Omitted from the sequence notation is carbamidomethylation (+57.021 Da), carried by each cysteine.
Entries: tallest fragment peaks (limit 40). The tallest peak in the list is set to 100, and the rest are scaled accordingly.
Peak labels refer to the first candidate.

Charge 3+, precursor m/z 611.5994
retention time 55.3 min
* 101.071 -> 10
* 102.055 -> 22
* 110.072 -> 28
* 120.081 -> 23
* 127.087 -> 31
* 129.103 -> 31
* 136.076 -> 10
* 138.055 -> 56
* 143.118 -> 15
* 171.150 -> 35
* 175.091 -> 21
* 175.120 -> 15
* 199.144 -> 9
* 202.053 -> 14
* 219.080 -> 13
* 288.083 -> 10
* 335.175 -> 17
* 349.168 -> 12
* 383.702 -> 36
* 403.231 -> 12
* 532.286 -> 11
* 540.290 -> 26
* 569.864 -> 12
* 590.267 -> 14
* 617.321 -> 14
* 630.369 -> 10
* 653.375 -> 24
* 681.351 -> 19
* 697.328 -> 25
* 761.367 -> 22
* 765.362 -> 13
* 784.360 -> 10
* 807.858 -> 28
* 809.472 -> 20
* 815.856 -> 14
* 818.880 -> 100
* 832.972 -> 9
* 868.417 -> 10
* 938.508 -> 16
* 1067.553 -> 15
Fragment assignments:
* 102.055 = immonium E
* 110.072 = immonium H
* 175.120 = y1
* 219.080 = b2
* 288.083 = int(DGD)
* 403.231 = y3
* 540.290 = y4
* 590.267 = p-CH4SO+++
* 653.375 = y5
* 807.858 = y14++
* 809.472 = y7
* 938.508 = y8
* 1067.553 = y9
First choice: AM[Oxidation]DGDMEEEGVLHVER
How sure: good
Modifications: oxidation on M2
Precursor error: +2.6 ppm
Cleavages seen: 8 of 15
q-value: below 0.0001
Observed mass: 1831.776 Da
Order taken from the database: A1-M2, D3-E7, G10-V11, V14-E15

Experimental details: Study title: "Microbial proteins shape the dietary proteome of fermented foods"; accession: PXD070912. Digestion of the proteins employed trypsin. The measurements used Orbitrap Exploris 480 as the mass spectrometer and HCD for fragmentation.